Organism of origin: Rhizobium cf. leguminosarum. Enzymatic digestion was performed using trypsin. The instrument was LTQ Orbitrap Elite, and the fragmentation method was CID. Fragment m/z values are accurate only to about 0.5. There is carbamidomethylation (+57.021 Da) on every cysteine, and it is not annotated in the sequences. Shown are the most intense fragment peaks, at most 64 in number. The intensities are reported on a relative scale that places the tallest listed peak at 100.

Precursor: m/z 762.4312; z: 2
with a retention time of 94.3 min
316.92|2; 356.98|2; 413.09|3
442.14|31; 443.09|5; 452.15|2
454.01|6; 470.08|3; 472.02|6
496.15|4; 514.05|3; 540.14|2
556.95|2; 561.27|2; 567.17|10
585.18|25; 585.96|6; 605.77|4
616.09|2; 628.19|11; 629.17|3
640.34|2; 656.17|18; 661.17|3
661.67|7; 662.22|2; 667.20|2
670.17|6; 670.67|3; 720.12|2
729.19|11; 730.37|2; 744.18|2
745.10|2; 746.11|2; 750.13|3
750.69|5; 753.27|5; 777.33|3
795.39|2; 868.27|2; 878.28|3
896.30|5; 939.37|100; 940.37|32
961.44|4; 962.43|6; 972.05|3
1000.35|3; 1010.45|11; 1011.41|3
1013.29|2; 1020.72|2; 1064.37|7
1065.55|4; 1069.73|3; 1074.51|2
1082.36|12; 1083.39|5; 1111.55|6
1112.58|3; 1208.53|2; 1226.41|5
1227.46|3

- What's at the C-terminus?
  R (arginine).

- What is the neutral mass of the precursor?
  1522.848 Da = 2 × (m/z − 1.00728).

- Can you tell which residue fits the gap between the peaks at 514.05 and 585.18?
  The peaks are 71.13 apart, matching alanine (A) with residue mass 71.04.

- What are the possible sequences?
  LALDTAPITWPIGR
Probability: 99%

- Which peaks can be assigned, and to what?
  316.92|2 [?]; 356.98|2 [?]; 413.09|3 [b4]
442.14|31 [y4]; 443.09|5 [y4 M+1]; 452.15|2 [?]
454.01|6 [?]; 470.08|3 [y8²⁺]; 472.02|6 [?]
496.15|4 [b5-H2O]; 514.05|3 [b5]; 540.14|2 [?]
556.95|2 [?]; 561.27|2 [?]; 567.17|10 [b6-H2O]
585.18|25 [b6]; 585.96|6 [?]; 605.77|4 [?]
616.09|2 [?]; 628.19|11 [y5]; 629.17|3 [y5 M+1]
640.34|2 [?]; 656.17|18 [?]; 661.17|3 [?]
661.67|7 [?]; 662.22|2 [?]; 667.20|2 [?]
670.17|6 [y12²⁺]; 670.67|3 [?]; 720.12|2 [?]
729.19|11 [y6]; 730.37|2 [y6 M+1]; 744.18|2 [?]
745.10|2 [?]; 746.11|2 [?]; 750.13|3 [?]
750.69|5 [?]; 753.27|5 [precursor-H2O²⁺]; 777.33|3 [b8-H2O]
795.39|2 [b8]; 868.27|2 [?]; 878.28|3 [b9-H2O]
896.30|5 [b9]; 939.37|100 [y8]; 940.37|32 [y8 M+1]
961.44|4 [?]; 962.43|6 [?]; 972.05|3 [?]
1000.35|3 [?]; 1010.45|11 [y9]; 1011.41|3 [y9 M+1]
1013.29|2 [?]; 1020.72|2 [?]; 1064.37|7 [b10-H2O]
1065.55|4 [b10-H2O M+1]; 1069.73|3 [?]; 1074.51|2 [?]
1082.36|12 [b10]; 1083.39|5 [b10 M+1]; 1111.55|6 [y10]
1112.58|3 [y10 M+1]; 1208.53|2 [y11-H2O]; 1226.41|5 [y11]
1227.46|3 [y11 M+1]

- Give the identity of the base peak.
  For m/z 939.37, the assignment is y8: the last 8 residues (PITWPIGR), charge 1+.